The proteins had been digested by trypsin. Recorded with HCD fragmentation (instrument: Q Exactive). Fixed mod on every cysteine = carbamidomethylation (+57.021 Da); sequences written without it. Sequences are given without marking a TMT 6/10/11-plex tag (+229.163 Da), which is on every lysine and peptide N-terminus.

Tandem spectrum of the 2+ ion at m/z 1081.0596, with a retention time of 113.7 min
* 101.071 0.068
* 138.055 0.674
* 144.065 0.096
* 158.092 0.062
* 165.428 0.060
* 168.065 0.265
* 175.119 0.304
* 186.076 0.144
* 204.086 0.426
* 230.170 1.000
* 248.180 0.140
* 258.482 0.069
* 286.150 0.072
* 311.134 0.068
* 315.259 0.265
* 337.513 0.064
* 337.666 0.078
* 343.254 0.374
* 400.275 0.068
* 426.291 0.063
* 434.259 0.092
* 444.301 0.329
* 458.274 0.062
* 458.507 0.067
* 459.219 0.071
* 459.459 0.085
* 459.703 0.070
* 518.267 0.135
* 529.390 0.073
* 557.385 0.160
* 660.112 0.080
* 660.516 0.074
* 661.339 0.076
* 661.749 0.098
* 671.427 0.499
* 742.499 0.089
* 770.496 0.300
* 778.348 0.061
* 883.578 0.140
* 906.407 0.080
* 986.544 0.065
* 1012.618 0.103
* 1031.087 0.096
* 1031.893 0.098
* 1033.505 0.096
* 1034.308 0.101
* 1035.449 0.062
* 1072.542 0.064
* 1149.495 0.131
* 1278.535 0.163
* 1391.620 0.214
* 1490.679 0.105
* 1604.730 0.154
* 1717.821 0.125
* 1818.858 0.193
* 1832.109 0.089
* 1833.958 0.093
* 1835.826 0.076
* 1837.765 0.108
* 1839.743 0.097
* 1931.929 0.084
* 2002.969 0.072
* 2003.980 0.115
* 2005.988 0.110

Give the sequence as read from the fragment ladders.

Precursor m/z 1081.0596 at 2+ works out to 2160.105 Da neutral mass.

With water plus a proton (19.018) as the starting point, the y ladder from the C-terminus reads:
y1 175.119: +156.101 = R
y? 518.267: +343.148 = a gap (residues unknown)
y? 778.348: +260.081 = possibly E + M (order not shown)
y? 906.407: +128.059 = Q
y? 1035.449: +129.042 = E
y? 1149.495: +114.046 = N
y? 1278.535: +129.040 = E
y? 1391.620: +113.085 = L/I
y? 1490.679: +99.059 = V
y? 1604.730: +114.051 = N
y? 1717.821: +113.091 = L/I
y? 1818.858: +101.037 = T
From: last y ion; to: whole peptide (MH+); difference: 342.25 = L/I with the terminal +229.16

b series, N-terminal end first, starting from the mass of a proton (1.007):
b1 343.254: +342.247 = L/I with the terminal +229.16
b2 444.301: +101.047 = T
b3 557.385: +113.084 = L/I
b4 671.427: +114.042 = N
b5 770.496: +99.069 = V
b6 883.578: +113.082 = L/I
b7 1012.618: +129.040 = E

These singly charged ions give only part of the sequence: LTLNVLENEQ(260.081 Da)(343.148 Da)R. Read L as L or I.

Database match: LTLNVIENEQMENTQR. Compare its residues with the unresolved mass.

ME accounts for the 260.081 gap (calc. 260.083).
NTQ accounts for the 343.148 gap (calc. 343.149).
Total: 2160.105 Da calculated, 2160.105 Da from the precursor.

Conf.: high
Fragment matches:
175.119: y1
518.267: y4
778.348: y6
906.407: y7
1035.449: y8
1149.495: y9
1278.535: y10
1391.620: y11
1490.679: y12
1604.730: y13
1717.821: y14
1818.858: y15
343.254: b1
444.301: b2
557.385: b3
671.427: b4
770.496: b5
883.578: b6
1012.618: b7
158.092: y1-NH3
286.150: y2-NH3
426.291: b2-H2O
315.259: a1
529.390: a3
742.499: a5
1072.542: precursor-NH3++
101.071: Imm-Q
230.170: whole tag